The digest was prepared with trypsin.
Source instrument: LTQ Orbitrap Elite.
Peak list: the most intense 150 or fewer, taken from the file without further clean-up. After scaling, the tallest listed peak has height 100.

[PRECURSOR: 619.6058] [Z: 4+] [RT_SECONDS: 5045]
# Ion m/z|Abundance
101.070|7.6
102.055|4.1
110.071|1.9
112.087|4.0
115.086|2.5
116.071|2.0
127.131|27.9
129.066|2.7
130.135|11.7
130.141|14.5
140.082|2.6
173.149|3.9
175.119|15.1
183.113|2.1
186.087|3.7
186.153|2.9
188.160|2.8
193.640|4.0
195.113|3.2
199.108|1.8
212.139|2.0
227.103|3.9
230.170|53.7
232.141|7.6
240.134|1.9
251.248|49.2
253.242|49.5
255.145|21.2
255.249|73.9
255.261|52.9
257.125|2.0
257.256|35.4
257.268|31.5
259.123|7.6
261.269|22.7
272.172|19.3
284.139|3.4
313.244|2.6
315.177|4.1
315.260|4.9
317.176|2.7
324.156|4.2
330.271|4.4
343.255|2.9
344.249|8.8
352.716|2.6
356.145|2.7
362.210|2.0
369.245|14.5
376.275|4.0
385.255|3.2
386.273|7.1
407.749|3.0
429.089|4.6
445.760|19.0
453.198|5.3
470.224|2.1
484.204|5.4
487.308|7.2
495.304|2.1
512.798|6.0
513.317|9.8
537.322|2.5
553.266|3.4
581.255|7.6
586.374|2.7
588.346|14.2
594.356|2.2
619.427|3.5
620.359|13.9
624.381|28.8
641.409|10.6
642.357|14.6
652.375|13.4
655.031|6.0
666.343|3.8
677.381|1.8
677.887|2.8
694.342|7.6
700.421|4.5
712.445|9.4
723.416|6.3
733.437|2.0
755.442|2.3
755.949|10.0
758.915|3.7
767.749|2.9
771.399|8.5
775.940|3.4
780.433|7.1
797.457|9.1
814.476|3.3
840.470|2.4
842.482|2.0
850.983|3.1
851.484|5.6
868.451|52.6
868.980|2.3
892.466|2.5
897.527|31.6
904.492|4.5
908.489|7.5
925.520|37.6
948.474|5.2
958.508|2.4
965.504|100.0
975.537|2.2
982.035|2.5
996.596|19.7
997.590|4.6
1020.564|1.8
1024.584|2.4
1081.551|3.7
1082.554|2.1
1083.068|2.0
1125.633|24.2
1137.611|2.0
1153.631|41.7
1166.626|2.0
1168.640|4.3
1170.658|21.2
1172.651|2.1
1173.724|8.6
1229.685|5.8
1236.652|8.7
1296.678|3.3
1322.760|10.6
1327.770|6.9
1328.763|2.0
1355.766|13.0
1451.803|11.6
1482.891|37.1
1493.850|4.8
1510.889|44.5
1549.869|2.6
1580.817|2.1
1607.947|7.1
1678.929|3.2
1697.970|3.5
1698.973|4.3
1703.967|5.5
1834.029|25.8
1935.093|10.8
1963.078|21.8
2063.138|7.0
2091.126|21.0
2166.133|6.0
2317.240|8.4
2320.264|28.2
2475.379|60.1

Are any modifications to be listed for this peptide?
Yes. Modification list: a TMT 6/10/11-plex tag on the N-terminus and a TMT 6/10/11-plex tag on K9.

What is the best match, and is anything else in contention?
(+229.16)-RPWAGQVEK(+229.16)PPEEQIPR - confident, 99%

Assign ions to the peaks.
y8: 965.504
precursor: 2475.379
whole tag: 230.170
y7: 868.451
b9: 1510.889
b8: 1153.631
b6: 925.520
a9: 1482.891
a6: 897.527
reporter: 127.131
b12: 1834.029
a8: 1125.633
b13: 1963.078
y2-NH3: 255.145
b14: 2091.126
a7: 996.596
y2: 272.172
y1: 175.119
y5: 642.357
reporter: 130.141
b3-NH3: 652.375
reporter: 130.135
y10: 1451.803
a13: 1935.093
a3: 641.409
y9: 1322.760
b9^2: 755.949
y4: 513.317
b5: 797.457
y6: 771.399
immonium Q: 101.070
int. PPEEQI: 694.342
int. PPEEQ: 581.255
b6-NH3: 908.489
b1: 386.273
b5-NH3: 780.433
b10: 1607.947
a14: 2063.138
b4-NH3: 723.416
b13^3: 655.031
b7^2: 512.798
int. PEEQ: 484.204
int. PPEE: 453.198
y8-NH3: 948.474
b9-NH3: 1493.850
int. PPE: 324.156
immonium E: 102.055
b1^2: 193.640
immonium R-NH3: 112.087
y11^2: 775.940
y3: 385.255
y12: 1678.929
int. PEE: 356.145
int. VEK(+229.16): 586.374
b13^2: 982.035
b7: 1024.584
y4-H2O: 495.304
int. AGQ: 257.125
b4-NH3^2: 362.210

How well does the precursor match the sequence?
With a calculated m/z of 619.6023, the error comes to +5.7 ppm.